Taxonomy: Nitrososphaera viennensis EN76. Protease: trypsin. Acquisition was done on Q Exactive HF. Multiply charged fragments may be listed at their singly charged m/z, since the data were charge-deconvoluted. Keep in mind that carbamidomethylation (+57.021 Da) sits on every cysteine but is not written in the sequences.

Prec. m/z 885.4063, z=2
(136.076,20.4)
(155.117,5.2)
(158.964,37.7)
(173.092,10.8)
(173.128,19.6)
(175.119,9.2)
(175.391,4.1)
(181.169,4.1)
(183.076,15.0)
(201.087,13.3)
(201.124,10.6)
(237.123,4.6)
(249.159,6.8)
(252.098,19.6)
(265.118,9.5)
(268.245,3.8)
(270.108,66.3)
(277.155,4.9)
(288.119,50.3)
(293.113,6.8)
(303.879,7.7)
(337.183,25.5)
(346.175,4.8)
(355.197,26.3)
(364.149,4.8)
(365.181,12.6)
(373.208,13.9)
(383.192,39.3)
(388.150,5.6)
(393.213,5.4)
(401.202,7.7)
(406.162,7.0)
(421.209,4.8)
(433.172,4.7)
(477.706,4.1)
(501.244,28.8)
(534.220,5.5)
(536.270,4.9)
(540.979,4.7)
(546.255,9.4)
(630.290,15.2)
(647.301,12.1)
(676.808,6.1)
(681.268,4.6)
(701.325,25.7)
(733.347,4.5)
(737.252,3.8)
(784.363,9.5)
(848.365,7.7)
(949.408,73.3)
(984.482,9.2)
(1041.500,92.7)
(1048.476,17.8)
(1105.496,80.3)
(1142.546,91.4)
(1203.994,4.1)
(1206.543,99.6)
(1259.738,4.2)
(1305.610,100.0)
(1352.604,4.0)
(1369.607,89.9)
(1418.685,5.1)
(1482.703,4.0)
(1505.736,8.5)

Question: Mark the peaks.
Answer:
m/z 175.12: y1 +R
m/z 501.24: y3 +YY
m/z 630.29: y4 +E
m/z 701.33: y5 +A
m/z 848.37: y6 +M[Oxidation]
m/z 949.41: y7 +T
m/z 1048.48: y8 +V
m/z 1105.50: y9 +G
m/z 1206.54: y10 +T
m/z 1369.61: y11 +Y
m/z 1482.70: y12 +I
m/z 201.09: b2 +EA
m/z 288.12: b3 +S
m/z 401.20: b4 +I
m/z 784.36: y6-CH4SO
m/z 984.48: y8-CH4SO
m/z 1041.50: y9-CH4SO
m/z 1142.55: y10-CH4SO
m/z 1305.61: y11-CH4SO
m/z 1418.69: y12-CH4SO
m/z 183.08: b2-H2O
m/z 270.11: b3-H2O
m/z 383.19: b4-H2O
m/z 546.26: b5-H2O
m/z 647.30: b6-H2O
m/z 173.09: a2
m/z 373.21: a4
m/z 173.13: internal SI-CO
m/z 201.12: internal SI
m/z 237.12: internal YT-CO
m/z 249.16: internal IY-CO
m/z 265.12: internal YT
m/z 277.16: internal IY
m/z 293.11: internal EY
m/z 364.15: internal AEY
m/z 421.21: internal YTGV
m/z 136.08: immonium Y

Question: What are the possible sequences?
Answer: EASIYTGVTM[Oxidation]AEYYR
Certainty: 99%

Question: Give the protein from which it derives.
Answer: A-type ATP synthase subunit A (atpA, A0A060HN08), residues 307 to 321.

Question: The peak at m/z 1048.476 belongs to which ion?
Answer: The ion y8 gives the peak at m/z 1048.476; it corresponds to the last 8 residues (VTMAEYYR), charge 1+.

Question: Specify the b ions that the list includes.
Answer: b2, b3 and b4.

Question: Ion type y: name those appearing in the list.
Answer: y1, y3, y4, y5, y6, y7, y8, y9, y10, y11 and y12.